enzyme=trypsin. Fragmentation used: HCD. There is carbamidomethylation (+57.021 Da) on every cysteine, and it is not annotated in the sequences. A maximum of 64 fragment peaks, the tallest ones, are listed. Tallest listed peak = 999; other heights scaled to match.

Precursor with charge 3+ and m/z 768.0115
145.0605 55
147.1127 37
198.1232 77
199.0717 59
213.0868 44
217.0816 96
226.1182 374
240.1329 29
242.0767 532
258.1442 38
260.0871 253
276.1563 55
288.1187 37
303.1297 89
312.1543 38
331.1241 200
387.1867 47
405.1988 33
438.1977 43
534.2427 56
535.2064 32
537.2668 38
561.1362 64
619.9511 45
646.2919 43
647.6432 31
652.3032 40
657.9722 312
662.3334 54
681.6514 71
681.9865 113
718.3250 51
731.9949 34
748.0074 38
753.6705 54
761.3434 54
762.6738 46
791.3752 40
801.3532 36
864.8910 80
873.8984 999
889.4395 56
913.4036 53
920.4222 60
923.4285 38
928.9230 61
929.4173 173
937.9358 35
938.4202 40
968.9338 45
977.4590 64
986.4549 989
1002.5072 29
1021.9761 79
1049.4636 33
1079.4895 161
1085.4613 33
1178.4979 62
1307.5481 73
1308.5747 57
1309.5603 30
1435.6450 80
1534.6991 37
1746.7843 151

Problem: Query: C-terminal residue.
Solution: Lysine, written K.

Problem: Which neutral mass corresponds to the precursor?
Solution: Evaluating 3 × (m/z − 1.00728) gives 2301.013 Da.

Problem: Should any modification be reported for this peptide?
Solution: Yes, report carbamylation on the N-terminus.

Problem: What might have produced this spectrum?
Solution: (+43.01)-TDAPQPDVKEEEEEKEEEK, 99%

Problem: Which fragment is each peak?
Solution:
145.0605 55 b1
147.1127 37 y1
198.1232 77 internal-PQ-CO
199.0717 59 unknown
213.0868 44 internal-PD
217.0816 96 unknown
226.1182 374 internal-PQ
240.1329 29 unknown
242.0767 532 b2-H2O
258.1442 38 y2-H2O
260.0871 253 b2
276.1563 55 y2
288.1187 37 unknown
303.1297 89 a3
312.1543 38 internal-PDV
331.1241 200 b3
387.1867 47 y3-H2O
405.1988 33 y3
438.1977 43 internal-PQPD
534.2427 56 y4
535.2064 32 unknown
537.2668 38 internal-PQPDV
561.1362 64 unknown
619.9511 45 unknown
646.2919 43 unknown
647.6432 31 unknown
652.3032 40 unknown
657.9722 312 y16^3
662.3334 54 y5
681.6514 71 y17^3
681.9865 113 y17^3 13C
718.3250 51 y11^2
731.9949 34 unknown
748.0074 38 unknown
753.6705 54 unknown
761.3434 54 unknown
762.6738 46 unknown
791.3752 40 y6
801.3532 36 unknown
864.8910 80 y14-H2O^2
873.8984 999 y14^2
889.4395 56 unknown
913.4036 53 unknown
920.4222 60 y7
923.4285 38 unknown
928.9230 61 y15-H2O^2
929.4173 173 y15-NH3^2
937.9358 35 y15^2
938.4202 40 unknown
968.9338 45 unknown
977.4590 64 b9-H2O
986.4549 989 y16^2
1002.5072 29 unknown
1021.9761 79 y17^2
1049.4636 33 y8
1079.4895 161 y18^2
1085.4613 33 unknown
1178.4979 62 y9
1307.5481 73 y10
1308.5747 57 unknown
1309.5603 30 unknown
1435.6450 80 y11
1534.6991 37 y12
1746.7843 151 y14